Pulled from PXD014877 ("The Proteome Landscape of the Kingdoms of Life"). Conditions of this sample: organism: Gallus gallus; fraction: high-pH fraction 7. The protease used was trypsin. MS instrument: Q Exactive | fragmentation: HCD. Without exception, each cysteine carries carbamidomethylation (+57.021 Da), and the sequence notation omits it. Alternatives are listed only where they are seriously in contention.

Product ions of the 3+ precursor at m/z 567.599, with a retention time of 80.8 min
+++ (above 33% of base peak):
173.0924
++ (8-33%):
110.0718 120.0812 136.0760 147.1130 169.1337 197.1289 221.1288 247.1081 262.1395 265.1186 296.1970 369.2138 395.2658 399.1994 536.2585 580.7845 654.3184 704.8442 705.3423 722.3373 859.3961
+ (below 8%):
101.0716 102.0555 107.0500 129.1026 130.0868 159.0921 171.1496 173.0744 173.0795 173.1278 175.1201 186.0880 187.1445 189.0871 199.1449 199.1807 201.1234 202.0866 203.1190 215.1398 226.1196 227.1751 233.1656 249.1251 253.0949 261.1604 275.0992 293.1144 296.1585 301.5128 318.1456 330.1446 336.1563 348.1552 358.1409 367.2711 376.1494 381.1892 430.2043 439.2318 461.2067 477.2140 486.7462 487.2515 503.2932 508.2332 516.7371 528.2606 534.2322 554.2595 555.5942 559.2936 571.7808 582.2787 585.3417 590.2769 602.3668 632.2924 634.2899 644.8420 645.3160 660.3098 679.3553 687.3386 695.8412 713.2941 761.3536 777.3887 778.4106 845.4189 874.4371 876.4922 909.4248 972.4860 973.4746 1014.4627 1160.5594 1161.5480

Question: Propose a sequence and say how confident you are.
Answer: EYTFSTLHWHHDK (0.99)

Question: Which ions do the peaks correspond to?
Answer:
m/z 120.0812: immonium F
m/z 580.7845: y9++
m/z 136.0760: immonium Y
m/z 265.1186: a2
m/z 110.0718: immonium H
m/z 654.3184: y10++
m/z 399.1994: y3
m/z 722.3373: y5
m/z 705.3423: y11++ isotope
m/z 704.8442: y11++
m/z 147.1130: y1
m/z 859.3961: y6
m/z 262.1395: y2
m/z 536.2585: y4
m/z 129.1026: y1-H2O
m/z 376.1494: b3-H2O
m/z 430.2043: y6++
m/z 130.0868: y1-NH3
m/z 571.7808: y9-H2O++
m/z 102.0555: a1
m/z 275.0992: b2-H2O
m/z 486.7462: y7++
m/z 1160.5594: y9
m/z 159.0921: immonium W
m/z 645.3160: y10-H2O++
m/z 318.1456: internal TFS-H2O
m/z 695.8412: y11-H2O++
m/z 528.2606: y8-H2O++
m/z 381.1892: y3-H2O
m/z 293.1144: b2
m/z 439.2318: internal STLH
m/z 972.4860: y7
m/z 336.1563: internal TFS
m/z 461.2067: internal HWH

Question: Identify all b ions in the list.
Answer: b2.

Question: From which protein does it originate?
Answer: WD repeat domain 75 (WDR75, A0A8V0YHC2, Gallus gallus), residues 260 to 272; it is shared, with other genes numbering 1.

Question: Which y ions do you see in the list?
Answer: y1, y2, y3, y4, y5, y6, y7, y9, y10 and y11.